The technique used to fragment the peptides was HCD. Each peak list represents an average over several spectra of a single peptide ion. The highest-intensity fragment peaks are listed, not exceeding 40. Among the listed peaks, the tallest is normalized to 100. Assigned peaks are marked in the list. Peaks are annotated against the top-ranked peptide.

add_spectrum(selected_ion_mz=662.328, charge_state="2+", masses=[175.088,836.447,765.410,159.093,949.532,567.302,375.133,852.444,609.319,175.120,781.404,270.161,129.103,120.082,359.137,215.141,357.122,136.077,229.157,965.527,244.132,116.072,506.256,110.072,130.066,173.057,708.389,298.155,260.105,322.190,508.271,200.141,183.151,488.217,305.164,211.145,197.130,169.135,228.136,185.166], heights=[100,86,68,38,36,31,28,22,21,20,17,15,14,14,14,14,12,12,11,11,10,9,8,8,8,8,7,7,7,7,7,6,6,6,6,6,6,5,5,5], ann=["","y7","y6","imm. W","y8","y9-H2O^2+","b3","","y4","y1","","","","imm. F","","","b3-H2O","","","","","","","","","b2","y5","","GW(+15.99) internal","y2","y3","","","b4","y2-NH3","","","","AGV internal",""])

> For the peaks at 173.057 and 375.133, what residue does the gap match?
The spacing comes out at 202.076. That corresponds to tryptophan (W) with oxidation, residue mass 202.074.

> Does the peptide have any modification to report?
Yes, namely oxidation on W3.

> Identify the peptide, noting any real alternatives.
DGW(+15.99)LAGVTWFR
Confidence in the match: secure, 99%

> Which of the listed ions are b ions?
b2, b3 and b4.

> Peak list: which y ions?
y1, y2, y3, y4, y5, y6, y7 and y8.

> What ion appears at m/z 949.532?
What appears at m/z 949.532 is y8, namely the last 8 residues (LAGVTWFR), charge 1+.

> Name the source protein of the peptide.
Ferrienterobactin receptor (fepA, P05825), residues 541 to 551.